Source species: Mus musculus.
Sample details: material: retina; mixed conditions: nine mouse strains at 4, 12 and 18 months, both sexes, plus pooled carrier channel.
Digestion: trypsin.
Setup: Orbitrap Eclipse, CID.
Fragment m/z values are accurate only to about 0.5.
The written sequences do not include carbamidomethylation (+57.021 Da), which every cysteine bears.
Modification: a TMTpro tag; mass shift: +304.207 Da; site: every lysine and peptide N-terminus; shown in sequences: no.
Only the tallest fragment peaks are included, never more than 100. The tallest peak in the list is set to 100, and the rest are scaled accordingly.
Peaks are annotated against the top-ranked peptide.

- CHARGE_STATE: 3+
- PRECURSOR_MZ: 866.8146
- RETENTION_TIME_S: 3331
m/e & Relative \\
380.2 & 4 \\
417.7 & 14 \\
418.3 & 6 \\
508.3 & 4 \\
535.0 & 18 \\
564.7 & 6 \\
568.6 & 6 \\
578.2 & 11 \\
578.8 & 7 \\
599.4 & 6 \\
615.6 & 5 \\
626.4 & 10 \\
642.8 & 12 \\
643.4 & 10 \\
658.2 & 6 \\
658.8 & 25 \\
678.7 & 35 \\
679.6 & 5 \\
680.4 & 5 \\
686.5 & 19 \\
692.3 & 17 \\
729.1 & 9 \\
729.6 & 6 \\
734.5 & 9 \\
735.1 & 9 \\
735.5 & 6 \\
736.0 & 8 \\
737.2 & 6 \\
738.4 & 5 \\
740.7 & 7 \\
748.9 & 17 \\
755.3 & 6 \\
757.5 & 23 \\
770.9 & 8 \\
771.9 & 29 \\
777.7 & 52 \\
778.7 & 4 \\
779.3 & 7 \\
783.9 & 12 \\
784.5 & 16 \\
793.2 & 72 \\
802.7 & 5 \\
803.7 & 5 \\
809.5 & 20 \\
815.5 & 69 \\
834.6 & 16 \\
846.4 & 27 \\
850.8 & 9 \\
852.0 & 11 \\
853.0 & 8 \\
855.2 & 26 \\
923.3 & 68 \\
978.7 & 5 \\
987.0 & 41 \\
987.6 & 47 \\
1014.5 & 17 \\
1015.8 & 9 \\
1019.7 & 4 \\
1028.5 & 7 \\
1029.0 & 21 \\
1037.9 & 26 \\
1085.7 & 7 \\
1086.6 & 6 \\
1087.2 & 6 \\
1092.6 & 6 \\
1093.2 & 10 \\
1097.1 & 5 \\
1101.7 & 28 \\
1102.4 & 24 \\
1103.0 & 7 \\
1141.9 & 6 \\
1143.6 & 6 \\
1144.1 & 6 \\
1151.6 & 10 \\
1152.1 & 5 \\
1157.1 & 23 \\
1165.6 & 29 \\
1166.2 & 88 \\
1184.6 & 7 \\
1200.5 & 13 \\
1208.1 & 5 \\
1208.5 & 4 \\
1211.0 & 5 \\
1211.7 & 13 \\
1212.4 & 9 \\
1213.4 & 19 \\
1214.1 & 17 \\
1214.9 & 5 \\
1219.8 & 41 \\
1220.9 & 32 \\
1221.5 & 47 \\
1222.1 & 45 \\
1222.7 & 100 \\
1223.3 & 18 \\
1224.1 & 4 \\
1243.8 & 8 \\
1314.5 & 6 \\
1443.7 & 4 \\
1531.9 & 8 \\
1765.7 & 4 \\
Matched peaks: 626.4: y5, 1014.5: y8 +FIQ, 1085.7: y9 +A, 1243.8: y11 +GT, 1314.5: y12 +A, 1443.7: y13 +E, 417.7: b2^2 +PK, 642.8: b6^2, 678.7: b7^2 +A, 793.2: b10^2 +GTA, 923.3: b12^2 +FI, 987.0: b13^2 +Q, 1037.9: b14^2 +T, 692.3: b14^3, 1101.7: b15^2 +Q, 735.1: b15^3, 1165.6: b16^2 +Q, 777.7: b16^3, 1222.7: b17^2 +L, 815.5: b17^3, 380.2: y3-NH3, 783.9: b10-H2O^2, 1213.4: b17-H2O^2, 535.0: b4^2 or y9-NH3^2, 578.2: b11^3 or b5^2, 834.6: b2 or y15^2, 1157.1: b16-NH3^2 or b16-H2O^2, 1086.6: y9 13C
Proposed peptide: PKPHSEAGTAFIQTQQLH, 99%
Molecular formula: C104[13C]14H186N28[15N]4O33 | Calculated monoisotopic mass: 2597.4211 Da | Error: +0.3 ppm | Share of listed intensity explained: 44% | Bonds covered: 12 of 17 | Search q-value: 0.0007 | Source protein: Pyruvate kinase PKM (Pkm, P52480)